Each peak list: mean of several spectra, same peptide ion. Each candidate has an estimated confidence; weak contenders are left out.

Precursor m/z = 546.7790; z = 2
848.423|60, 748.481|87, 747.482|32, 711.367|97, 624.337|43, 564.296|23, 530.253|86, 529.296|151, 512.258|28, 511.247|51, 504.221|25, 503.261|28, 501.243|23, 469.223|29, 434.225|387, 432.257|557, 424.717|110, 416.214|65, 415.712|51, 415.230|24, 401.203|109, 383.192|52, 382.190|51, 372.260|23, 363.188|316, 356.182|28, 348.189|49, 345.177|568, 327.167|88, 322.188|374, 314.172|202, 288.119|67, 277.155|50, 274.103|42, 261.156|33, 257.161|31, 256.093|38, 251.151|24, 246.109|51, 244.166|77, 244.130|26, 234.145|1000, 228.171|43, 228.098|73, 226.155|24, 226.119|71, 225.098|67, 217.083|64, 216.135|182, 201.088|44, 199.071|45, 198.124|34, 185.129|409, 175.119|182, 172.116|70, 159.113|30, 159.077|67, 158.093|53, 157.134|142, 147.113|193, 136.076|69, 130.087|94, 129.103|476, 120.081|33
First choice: MIHSLYSNK
Certainty: fairly high
Monoisotopic mass: 1091.5434 Da
Matched intensity: 20%
Source protein: Chaperone protein HtpG (htpG, P0A6Z3)
Residues: 20-28
Residues the ladder does not order: M1-I2
Labelled peaks: 129.10 y1-H2O, 130.09 y1-NH3, 136.08 imm. Y, 147.11 y1, 244.13 y2-NH3, 261.16 y2, 348.19 y3, 356.18 y6²⁺, 382.19 b3, 415.71 y7-H2O²⁺, 424.72 y7²⁺, 469.22 b4, 511.25 y4, 512.26 y4 13C, 564.30 b5-H2O, 624.34 y5, 711.37 y6, 848.42 y7

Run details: Taxonomy: Escherichia coli. Peptide fragmentation: HCD.